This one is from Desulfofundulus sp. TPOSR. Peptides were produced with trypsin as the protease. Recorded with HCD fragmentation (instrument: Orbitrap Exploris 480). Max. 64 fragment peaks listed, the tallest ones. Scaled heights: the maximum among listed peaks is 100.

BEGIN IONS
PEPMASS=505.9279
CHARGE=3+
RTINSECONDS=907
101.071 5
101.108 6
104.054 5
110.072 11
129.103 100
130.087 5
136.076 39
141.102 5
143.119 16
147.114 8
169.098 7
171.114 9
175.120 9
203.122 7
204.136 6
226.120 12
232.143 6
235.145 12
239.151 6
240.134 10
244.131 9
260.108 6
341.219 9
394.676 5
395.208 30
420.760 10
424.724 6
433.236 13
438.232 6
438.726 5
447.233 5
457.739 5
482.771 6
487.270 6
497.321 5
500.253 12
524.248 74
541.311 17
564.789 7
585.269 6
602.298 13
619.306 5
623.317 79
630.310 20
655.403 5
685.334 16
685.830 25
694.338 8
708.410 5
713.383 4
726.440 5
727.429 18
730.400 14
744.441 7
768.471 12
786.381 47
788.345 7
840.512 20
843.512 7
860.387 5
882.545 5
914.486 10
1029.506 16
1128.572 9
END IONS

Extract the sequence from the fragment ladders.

With a charge of 3+, the precursor at m/z 505.9279 amounts to 1514.762 Da as a neutral molecule.

y ions in order from the C-terminus, measured from water plus a proton (19.018):
y1 175.120: +156.102 = R
y2 232.143: +57.023 = G
y3 395.208: +163.065 = Y
y4 524.248: +129.040 = E
y5 623.317: +99.069 = V
y6 786.381: +163.064 = Y
y7 914.486: +128.105 = K
y8 1029.506: +115.020 = D
y9 1128.572: +99.066 = V
MH+ minus the last y ion: 387.20 = residues not identified by this step

With a proton (1.007) as the starting point, the b ladder from the N-terminus reads:
b? 487.270: +486.263 = residues not identified by this step
b? 602.298: +115.028 = D
b? 730.400: +128.102 = K

That gives [gap 387.20]VDKYVEYGR; these steps do not settle the rest.

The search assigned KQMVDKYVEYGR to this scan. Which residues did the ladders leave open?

KQM accounts for the 387.20 gap (calc. 387.194).
The peptide's calculated mass is 1514.755 Da.

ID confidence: 99%
Fragment annotation: {"101.071": "immonium Q", "101.108": "a1", "104.054": "immonium M", "136.076": "immonium Y", "175.120": "y1", "232.143": "y2", "239.151": "b2-H2O", "240.134": "b2-NH3", "244.131": "internal DK", "260.108": "internal QM", "395.208": "y3", "438.232": "b7-H2O 2+", "447.233": "b7 2+", "457.739": "y7 2+", "487.270": "b4", "500.253": "precursor-NH3 3+", "524.248": "y4", "564.789": "y9 2+", "585.269": "b5-NH3", "602.298": "b5", "623.317": "y5", "630.310": "y10 2+", "685.334": "y11-H2O 2+", "685.830": "y11-NH3 2+", "694.338": "y11 2+", "730.400": "b6", "786.381": "y6", "914.486": "y7", "1029.506": "y8", "1128.572": "y9"}